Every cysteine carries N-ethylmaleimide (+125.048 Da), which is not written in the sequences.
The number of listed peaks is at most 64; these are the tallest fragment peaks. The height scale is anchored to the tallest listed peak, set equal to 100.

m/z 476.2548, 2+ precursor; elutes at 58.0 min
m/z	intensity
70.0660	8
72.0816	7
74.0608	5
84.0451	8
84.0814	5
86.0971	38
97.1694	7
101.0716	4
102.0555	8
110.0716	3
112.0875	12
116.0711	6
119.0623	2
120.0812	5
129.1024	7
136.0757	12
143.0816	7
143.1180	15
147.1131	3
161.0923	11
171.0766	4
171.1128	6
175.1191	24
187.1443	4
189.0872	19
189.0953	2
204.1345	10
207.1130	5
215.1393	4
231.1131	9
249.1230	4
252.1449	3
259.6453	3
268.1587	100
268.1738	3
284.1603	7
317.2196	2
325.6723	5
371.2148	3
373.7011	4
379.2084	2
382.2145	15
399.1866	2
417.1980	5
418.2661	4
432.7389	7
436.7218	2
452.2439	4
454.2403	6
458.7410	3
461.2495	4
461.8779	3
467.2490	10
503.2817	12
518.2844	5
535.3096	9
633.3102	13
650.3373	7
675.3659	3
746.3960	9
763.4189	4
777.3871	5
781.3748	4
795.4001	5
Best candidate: STLDFGRR (confidence 98%)
Modifications: none
Molecular formula: C40H66N14O13
Calculated monoisotopic mass: 950.4934 Da
Bond coverage: 5 of 7
Precursor neutral mass: 950.495 Da
Order taken from the database: F5-R7
Assignments: 74.0608 [imm T] | 86.0971 [imm L/I] | 112.0875 [imm R-NH3] | 120.0812 [imm F] | 161.0923 [a2] | 171.0766 [b2-H2O] | 175.1191 [y1] | 187.1443 [TL-CO internal] | 189.0872 [b2] | 215.1393 [TL internal] | 259.6453 [y4-NH3++] | 268.1587 [y4++] | 284.1603 [b3-H2O] | 325.6723 [y5++] | 371.2148 [y3-NH3] | 373.7011 [y6-NH3++] | 382.2145 [y6++] | 399.1866 [b4-H2O] | 417.1980 [b4] | 432.7389 [y7++] | 467.2490 [precursor-H2O++] | 518.2844 [y4-NH3] | 535.3096 [y4] | 633.3102 [y5-NH3] | 650.3373 [y5] | 746.3960 [y6-NH3] | 763.4189 [y6] | 777.3871 [b7]

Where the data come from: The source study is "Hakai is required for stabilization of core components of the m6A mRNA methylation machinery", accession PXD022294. organism=Drosophila melanogaster. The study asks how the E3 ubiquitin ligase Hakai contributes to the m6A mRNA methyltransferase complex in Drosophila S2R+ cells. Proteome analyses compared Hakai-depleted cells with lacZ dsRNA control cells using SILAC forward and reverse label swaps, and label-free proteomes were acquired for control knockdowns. Experimental condition: strain: S2R+; material: cells; genotype: control knockdown (lacZ dsRNA). Digest: trypsin. MS instrument: Q Exactive Plus | fragmentation: HCD.